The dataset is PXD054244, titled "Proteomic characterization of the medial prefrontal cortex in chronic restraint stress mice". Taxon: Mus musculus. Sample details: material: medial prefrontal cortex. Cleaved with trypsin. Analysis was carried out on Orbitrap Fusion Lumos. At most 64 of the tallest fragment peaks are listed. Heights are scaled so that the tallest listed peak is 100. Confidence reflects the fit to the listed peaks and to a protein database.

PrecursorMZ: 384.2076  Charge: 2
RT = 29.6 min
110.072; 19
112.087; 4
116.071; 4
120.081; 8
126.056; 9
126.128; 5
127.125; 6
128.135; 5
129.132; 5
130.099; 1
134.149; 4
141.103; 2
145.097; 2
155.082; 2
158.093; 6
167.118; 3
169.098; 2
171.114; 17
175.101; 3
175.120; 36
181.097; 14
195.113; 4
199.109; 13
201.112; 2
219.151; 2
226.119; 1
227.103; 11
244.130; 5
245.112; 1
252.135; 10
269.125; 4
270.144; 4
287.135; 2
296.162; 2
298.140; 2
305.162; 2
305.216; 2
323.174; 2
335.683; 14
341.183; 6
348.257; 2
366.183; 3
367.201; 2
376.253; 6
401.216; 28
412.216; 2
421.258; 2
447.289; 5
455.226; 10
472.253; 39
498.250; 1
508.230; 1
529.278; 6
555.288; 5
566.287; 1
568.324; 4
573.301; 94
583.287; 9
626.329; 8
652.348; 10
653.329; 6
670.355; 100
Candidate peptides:
1. PPTAPER | 0.98
Chemical formula: C33H54N10O11 | Precursor error: +4.3 ppm | Explained intensity: 74% | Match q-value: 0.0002 | Organism: Mus musculus | Peptide ends: one end was not made by the enzyme | Order taken from the database: P5-E6
Fragment annotation: y_1 (175.120), y_3 (401.216), y_4 (472.253), y_5 (573.301), y_6 (670.355), y_6++ (335.683), b_2 (195.113), b_3 (296.162), b_4 (367.201), y_1-NH3 (158.093), y_2-NH3 (287.135), y_4-NH3 (455.226), y_5-H2O (555.288), y_6-H2O (652.348), y_6-NH3 (653.329), a_2 (167.118), AP-CO internal (141.103), AP internal (169.098), PT-CO internal (171.114), PT-H2O internal (181.097), PT internal (199.109), PE internal (227.103), PTA-H2O internal (252.135), PTA internal (270.144), APE internal (298.140), immonium R-NH3 (112.087)